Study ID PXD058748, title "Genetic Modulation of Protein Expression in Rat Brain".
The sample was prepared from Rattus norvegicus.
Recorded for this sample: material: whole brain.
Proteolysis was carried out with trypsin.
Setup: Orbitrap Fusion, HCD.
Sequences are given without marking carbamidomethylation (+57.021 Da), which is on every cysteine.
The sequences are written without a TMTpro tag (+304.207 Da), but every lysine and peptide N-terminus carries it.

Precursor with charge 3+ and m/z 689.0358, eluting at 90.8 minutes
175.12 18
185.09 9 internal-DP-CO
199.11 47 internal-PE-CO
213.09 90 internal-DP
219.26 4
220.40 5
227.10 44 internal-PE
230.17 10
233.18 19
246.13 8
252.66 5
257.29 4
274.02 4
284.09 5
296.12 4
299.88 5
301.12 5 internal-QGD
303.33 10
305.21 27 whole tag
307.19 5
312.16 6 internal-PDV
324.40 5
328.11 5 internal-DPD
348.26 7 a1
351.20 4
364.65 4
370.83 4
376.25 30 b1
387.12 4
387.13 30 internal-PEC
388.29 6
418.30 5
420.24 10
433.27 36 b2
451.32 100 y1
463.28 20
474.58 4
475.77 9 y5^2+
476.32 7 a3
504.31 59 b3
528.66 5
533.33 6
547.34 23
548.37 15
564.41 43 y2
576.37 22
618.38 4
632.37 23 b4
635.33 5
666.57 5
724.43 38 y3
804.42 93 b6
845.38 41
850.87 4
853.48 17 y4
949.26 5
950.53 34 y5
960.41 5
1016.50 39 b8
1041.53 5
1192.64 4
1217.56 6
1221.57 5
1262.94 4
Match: AGAQGDPDVPECLK
Posterior probability: 0.99
Modified residues: only the fixed ones | Mass error: +2.4 ppm | Backbone bonds with an ion: 11 of 13